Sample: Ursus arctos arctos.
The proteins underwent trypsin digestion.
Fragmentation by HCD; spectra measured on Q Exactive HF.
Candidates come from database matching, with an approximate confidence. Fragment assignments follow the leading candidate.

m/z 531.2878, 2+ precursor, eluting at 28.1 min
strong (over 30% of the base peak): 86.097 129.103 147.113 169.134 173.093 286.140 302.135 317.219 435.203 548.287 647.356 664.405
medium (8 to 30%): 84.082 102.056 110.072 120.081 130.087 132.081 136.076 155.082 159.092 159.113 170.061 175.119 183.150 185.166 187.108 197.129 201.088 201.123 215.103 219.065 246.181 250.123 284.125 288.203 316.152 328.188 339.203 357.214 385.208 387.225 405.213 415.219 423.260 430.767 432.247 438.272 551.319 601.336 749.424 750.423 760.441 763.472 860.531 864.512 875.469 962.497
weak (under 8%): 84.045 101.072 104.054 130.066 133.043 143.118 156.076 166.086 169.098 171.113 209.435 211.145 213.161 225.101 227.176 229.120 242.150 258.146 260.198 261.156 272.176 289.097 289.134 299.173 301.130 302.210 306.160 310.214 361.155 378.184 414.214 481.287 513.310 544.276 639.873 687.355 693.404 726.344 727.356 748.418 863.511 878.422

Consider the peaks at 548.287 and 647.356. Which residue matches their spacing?
The gap amounts to 99.069; the matching residue is valine (V) at residue mass 99.068.

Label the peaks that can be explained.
{"imm Q-NH3": 84.045, "imm K-NH3": 84.082, "imm L/I": 86.097, "imm Q": 101.072, "y1-H2O": 129.103, "y1-NH3": 130.087, "y1": 147.113, "a2": 159.113, "b2-H2O": 169.098, "b2": 187.108, "y2": 250.123, "b3-H2O": 284.125, "GQC internal": 289.097, "IGQ internal": 299.173, "b3": 302.135, "SDI internal": 316.152, "DIV internal": 328.188, "y3-NH3": 361.155, "y3": 378.184, "a4": 387.225, "b4": 415.219, "y4": 435.203, "y5": 548.287, "y6": 647.356, "y7": 760.441, "y8": 875.469, "y9": 962.497}

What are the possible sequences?
VSDIVIGQCK (almost certain, 99%)

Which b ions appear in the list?
b2, b3 and b4.